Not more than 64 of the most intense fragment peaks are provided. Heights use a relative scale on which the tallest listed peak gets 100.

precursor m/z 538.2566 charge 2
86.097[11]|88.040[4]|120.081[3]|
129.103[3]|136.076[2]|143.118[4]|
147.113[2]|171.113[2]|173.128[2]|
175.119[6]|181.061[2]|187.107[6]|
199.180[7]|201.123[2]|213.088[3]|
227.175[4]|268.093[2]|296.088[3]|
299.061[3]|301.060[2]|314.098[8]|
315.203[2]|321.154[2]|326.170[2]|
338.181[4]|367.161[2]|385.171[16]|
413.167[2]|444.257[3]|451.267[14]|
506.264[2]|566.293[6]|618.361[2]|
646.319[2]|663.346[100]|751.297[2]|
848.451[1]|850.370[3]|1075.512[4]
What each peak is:
- 175.119: y1
- 338.181: y2
- 451.267: y3
- 566.293: y4
- 663.346: y5
- 314.098: b3
- 413.167: b4
- 321.154: y2-NH3
- 646.319: y5-NH3
- 181.061: b2-H2O
- 296.088: b3-H2O
- 385.171: a4
- 213.088: int(PD)
- 326.170: int(PDI)
- 86.097: imm L/I
- 88.040: imm D
- 136.076: imm Y
Candidate: (-17.03)-QSDVPDIYR (0.99)
PTMs: cyclisation to pyroglutamate on the N-terminus; Calculated mass: 1074.4982 Da; Mass error: +0.4 ppm; Explained intensity: 75%; Bonds covered: 6 of 8; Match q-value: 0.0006; Measured neutral mass: 1074.499 Da

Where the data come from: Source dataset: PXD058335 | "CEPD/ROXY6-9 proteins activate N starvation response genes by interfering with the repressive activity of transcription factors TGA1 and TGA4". The sample derives from Arabidopsis thaliana. The sample: strain: Col-0; material: root; treatment: biotin 150 µM, 1 h; extract: streptavidin pull-down of biotinylated proteins. Peptides were produced with trypsin as the protease. The mass spectrometer used for acquisition was Q Exactive HF. Charge deconvolution was applied to those fragments whose charge was readable.